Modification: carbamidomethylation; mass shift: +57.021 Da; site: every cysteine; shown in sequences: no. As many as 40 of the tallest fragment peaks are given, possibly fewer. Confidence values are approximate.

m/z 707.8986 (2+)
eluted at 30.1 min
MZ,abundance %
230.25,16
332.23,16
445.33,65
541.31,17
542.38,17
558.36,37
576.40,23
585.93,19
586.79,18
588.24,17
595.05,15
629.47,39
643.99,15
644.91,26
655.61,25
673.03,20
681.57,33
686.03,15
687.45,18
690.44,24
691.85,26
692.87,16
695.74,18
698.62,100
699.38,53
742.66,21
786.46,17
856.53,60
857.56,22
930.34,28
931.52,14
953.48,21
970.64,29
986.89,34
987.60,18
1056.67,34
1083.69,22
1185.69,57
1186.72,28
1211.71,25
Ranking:
- TQETVNLAILQGK - firm
Molecular formula: C61H107N17O21 | Monoisotopic mass: 1413.7827 Da | Intensity explained: 56% | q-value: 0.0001 | Measured neutral mass: 1413.783 Da | Residues the ladder does not order: T1-Q2, T4-V5, G12-K13
Annotation: 332.23 = y3, 445.33 = y4, 558.36 = y5, 629.47 = y6, 742.66 = y7, 856.53 = y8, 1056.67 = y10, 1185.69 = y11, 230.25 = b2, 786.46 = b7, 970.64 = b9, 1083.69 = b10, 1211.71 = b11, 541.31 = b5-H2O, 542.38 = b5-NH3, 953.48 = b9-NH3, 698.62 = precursor-H2O²⁺, 1186.72 = y11 M+1

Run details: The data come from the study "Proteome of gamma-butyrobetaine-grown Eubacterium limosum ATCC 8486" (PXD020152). Species of origin: Eubacterium limosum. Recorded for this sample: strain: ATCC 8486; genome: CP019962.1; material: cells; treatment: gamma-butyrobetaine as growth substrate; dose: 50 mM; medium: defined anaerobic low salt medium. Proteins were proteolysed with trypsin. The mass spectrometer was Orbitrap Fusion. Fragment m/z values are accurate only to about 0.5.